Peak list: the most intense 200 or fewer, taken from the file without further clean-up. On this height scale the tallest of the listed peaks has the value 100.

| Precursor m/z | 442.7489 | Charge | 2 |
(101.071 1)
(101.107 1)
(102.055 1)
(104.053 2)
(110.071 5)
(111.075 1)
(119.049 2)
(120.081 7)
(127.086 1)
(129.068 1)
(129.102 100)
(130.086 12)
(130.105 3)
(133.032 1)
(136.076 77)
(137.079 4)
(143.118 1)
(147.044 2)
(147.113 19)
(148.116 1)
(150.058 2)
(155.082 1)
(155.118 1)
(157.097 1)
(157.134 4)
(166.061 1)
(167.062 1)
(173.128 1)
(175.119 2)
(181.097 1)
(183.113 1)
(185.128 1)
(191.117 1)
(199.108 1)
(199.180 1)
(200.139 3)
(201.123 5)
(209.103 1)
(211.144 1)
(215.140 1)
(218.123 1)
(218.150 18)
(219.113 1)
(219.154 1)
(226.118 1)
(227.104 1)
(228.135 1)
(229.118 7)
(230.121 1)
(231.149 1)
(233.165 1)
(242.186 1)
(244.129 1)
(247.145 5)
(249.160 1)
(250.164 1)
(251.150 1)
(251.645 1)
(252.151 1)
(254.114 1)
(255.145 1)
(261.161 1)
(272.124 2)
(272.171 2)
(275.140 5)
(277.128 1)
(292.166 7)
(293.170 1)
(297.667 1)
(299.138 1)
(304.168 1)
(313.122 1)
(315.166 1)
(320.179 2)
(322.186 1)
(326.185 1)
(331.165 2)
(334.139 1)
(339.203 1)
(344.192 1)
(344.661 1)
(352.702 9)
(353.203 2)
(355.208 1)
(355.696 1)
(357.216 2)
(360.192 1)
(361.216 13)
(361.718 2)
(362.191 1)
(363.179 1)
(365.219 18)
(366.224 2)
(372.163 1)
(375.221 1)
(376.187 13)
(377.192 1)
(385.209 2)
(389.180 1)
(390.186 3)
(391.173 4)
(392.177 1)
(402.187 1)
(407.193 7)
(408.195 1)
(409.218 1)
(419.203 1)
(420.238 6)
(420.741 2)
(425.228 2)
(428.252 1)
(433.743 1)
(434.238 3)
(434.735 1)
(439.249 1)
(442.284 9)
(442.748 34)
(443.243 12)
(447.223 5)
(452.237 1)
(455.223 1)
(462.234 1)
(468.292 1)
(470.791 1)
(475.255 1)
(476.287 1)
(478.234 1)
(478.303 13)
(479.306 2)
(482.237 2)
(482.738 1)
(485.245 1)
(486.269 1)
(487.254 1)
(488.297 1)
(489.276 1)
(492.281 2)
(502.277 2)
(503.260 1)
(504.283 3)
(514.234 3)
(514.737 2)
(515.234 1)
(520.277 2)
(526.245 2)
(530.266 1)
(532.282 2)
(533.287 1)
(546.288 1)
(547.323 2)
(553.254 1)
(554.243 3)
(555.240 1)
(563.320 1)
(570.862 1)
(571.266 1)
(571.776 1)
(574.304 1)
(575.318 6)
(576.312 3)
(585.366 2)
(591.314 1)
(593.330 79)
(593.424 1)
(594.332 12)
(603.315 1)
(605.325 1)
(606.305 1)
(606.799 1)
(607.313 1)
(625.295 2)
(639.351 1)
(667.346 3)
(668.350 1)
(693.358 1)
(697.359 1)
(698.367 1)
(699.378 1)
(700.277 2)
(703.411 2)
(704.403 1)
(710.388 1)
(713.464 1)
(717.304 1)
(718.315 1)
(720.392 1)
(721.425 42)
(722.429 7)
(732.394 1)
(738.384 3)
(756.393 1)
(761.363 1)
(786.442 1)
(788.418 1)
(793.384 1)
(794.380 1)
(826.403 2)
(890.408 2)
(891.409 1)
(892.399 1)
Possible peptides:
* YKDIFAK 0.99
Elemental formula: C43H65N9O11; Mass error: +3.3 ppm; Intensity explained: 75%; Bond coverage: 6 of 6; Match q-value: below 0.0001; Protein: DUF3570 domain-containing protein (Celly_0389, F0RI98); Protein's organism: Cellulophaga lytica; Order not fixed by the main ion series: none
Assignments: {"147.11": "y1", "218.15": "y2", "365.22": "y3", "478.30": "y4", "593.33": "y5", "721.43": "y6", "361.22": "y6(2+)", "292.17": "b2", "407.19": "b3", "520.28": "b4", "667.35": "b5", "738.38": "b6", "129.10": "y1-H2O", "130.09": "y1-NH3", "200.14": "y2-H2O", "201.12": "y2-NH3", "575.32": "y5-H2O", "703.41": "y6-H2O", "704.40": "y6-NH3", "352.70": "y6-NH3(2+)", "275.14": "b2-NH3", "389.18": "b3-H2O", "492.28": "a4", "639.35": "a5", "710.39": "a6", "433.74": "precursor-H2O(2+)", "434.24": "precursor-NH3(2+)", "442.75": "precursor(2+)", "191.12": "internal-FA-CO", "219.11": "internal-FA", "229.12": "internal-DI", "233.17": "internal-IF-CO", "244.13": "internal-KD", "261.16": "internal-IF", "357.22": "internal-KDI", "376.19": "internal-DIF", "447.22": "internal-DIFA", "504.28": "internal-KDIF", "101.11": "immonium K", "120.08": "immonium F", "136.08": "immonium Y", "130.11": "y1-H2O isotope", "137.08": "immonium Y isotope", "148.12": "y1 isotope", "219.15": "y2 isotope", "230.12": "internal-DI isotope", "293.17": "b2 isotope", "353.20": "y6-NH3(2+) isotope", "361.72": "y6(2+) isotope", "366.22": "y3 isotope", "377.19": "internal-DIF isotope", "408.20": "b3 isotope", "479.31": "y4 isotope", "594.33": "y5 isotope", "668.35": "b5 isotope", "722.43": "y6 isotope"}

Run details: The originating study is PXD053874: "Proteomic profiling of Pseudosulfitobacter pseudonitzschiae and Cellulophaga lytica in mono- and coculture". Species listed for the study: Cellulophaga lytica and Pseudosulfitobacter pseudonitzschiae. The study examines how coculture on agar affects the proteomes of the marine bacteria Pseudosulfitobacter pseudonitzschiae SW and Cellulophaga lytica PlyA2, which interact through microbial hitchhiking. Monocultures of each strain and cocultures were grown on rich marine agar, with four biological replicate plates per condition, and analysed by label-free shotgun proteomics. Sample conditions: material: cells from agar colonies; medium: RMAR agar (1.2% agar). Peptides were generated by digestion with trypsin. Measured on Orbitrap Exploris 480 (HCD).